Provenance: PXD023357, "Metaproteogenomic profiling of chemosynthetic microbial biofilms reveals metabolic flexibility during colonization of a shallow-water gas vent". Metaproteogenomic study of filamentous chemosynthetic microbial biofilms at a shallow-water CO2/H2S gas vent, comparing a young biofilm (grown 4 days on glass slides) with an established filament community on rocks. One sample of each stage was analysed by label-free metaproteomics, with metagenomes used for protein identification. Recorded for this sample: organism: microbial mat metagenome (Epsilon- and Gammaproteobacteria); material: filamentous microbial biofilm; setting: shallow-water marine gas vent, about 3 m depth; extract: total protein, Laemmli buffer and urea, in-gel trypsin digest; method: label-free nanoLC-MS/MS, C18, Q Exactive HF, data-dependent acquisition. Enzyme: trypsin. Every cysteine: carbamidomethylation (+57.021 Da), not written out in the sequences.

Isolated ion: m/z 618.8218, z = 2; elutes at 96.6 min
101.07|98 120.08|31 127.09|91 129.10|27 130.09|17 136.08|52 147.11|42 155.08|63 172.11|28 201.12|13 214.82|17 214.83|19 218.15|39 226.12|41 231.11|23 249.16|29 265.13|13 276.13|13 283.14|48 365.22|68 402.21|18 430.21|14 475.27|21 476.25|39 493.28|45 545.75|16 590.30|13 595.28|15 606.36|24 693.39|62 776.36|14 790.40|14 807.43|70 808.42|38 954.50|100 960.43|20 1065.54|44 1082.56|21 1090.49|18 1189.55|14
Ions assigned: 147.11 = y1 +K; 218.15 = y2 +A; 365.22 = y3 +F; 493.28 = y4 +Q; 606.36 = y5 +I; 693.39 = y6 +S; 807.43 = y7 +N; 954.50 = y8 +F; 1082.56 = y9 +Q; 155.08 = b2 +GP; 283.14 = b3 +Q; 430.21 = b4 +F; 129.10 = y1-H2O; 130.09 = y1-NH3; 201.12 = y2-NH3; 475.27 = y4-H2O; 476.25 = y4-NH3; 790.40 = y7-NH3; 1065.54 = y9-NH3; 265.13 = b3-H2O; 127.09 = a2; 402.21 = a4; 226.12 = int PQ; 276.13 = int QF; 101.07 = immonium Q; 120.08 = immonium F
Hits:
#1 GPQFNSIQFAK 0.99
Modifications: none | Cleavages seen: 9 of 10 | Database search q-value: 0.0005